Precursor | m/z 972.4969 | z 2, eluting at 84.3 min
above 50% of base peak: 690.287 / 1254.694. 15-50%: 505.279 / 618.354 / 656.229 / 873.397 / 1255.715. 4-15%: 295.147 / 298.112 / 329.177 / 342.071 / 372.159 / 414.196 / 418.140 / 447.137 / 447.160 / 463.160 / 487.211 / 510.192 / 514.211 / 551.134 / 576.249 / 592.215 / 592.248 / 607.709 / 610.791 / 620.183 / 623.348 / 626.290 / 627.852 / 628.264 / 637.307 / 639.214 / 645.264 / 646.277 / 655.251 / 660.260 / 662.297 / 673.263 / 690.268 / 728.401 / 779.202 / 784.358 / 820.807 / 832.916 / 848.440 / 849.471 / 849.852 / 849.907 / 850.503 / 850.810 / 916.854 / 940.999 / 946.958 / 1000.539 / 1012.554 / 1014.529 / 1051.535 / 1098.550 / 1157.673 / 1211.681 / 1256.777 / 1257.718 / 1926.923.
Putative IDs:
1. NSNM(ox)QVPPVITEIVSGSR 0.90
Mods: oxidation on M4
Calculated mass: 1942.9782 Da
Error: +0.5 ppm
Share of listed intensity explained: 34%
Cleavages seen: 6 of 17
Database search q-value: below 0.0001
Taxon: Schizosaccharomyces pombe
Order taken from the database: N1-M4, Q5-V6, P8-I10, T11-E12, V14-R18
Explained peaks: 298.112 -> b(3)-18; 463.160 -> b(4); 505.279 -> y(5); 618.354 -> y(6); 626.290 -> b(6)-64; 627.852 -> y(12)(2+); 673.263 -> b(6)-17; 690.287 -> b(6); 848.440 -> y(8); 1157.673 -> y(11); 1254.694 -> y(12)

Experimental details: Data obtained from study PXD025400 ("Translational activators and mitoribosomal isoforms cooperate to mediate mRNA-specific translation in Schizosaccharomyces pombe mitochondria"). This one is from Schizosaccharomyces pombe 927. Conditions of this sample: material: mitochondria; extract: anti-cMyc immunoprecipitate. Digested with trypsin. Spectra were acquired on timsTOF Pro.